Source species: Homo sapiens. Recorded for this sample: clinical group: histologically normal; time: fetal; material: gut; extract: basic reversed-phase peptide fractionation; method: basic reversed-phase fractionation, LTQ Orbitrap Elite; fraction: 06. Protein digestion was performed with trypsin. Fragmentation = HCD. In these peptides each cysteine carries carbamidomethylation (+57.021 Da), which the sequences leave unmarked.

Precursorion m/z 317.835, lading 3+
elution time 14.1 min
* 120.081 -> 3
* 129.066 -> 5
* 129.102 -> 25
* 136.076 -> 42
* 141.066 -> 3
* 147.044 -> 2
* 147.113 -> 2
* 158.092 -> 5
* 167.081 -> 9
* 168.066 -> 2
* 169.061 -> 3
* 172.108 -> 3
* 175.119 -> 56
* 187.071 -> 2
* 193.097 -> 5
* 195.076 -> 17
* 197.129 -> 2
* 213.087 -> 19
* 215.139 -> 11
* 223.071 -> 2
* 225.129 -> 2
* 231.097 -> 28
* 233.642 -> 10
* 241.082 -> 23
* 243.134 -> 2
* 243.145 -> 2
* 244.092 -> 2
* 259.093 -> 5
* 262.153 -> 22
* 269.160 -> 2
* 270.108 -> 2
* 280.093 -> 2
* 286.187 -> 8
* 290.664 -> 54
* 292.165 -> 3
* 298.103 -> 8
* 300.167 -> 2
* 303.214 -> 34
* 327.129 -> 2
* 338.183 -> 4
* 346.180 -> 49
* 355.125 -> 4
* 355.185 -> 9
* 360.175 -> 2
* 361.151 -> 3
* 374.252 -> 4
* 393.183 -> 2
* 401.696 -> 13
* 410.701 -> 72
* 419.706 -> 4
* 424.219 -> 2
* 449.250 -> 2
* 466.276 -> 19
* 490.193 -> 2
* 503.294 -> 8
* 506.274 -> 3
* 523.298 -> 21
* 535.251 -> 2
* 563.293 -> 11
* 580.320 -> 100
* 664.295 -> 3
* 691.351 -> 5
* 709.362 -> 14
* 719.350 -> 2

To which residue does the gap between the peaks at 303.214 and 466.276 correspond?
The observed gap, 163.062, agrees with the residue mass of tyrosine (Y), 163.063.

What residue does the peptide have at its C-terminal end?
Arginine (R).

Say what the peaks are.
immonium Y 136.076
y1-NH3 158.092
int EG-H2O 169.061
y1 175.119
int EG 187.071
a2 215.139
y3-NH3++ 225.129
int EE-CO 231.097
y3++ 233.642
int EE-H2O 241.082
b2 243.134
int EGG 244.092
int EE 259.093
y4++ 262.153
y2-NH3 286.187
y5++ 290.664
int YK 292.165
y2 303.214
y6-H2O++ 346.180
y6++ 355.185
y7-H2O++ 410.701
y7++ 419.706
y3-NH3 449.250
y3 466.276
y4-NH3 506.274
y4 523.298
y5-NH3 563.293
y5 580.320
y6-H2O 691.351
y6 709.362

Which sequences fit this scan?
IEEGGYKR (almost certain)

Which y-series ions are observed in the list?
y1, y2, y3, y4, y5, y6 and y7.

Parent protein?
NAD-capped RNA hydrolase NUDT12 (NUDT12, Q9BQG2), residues 293 to 300.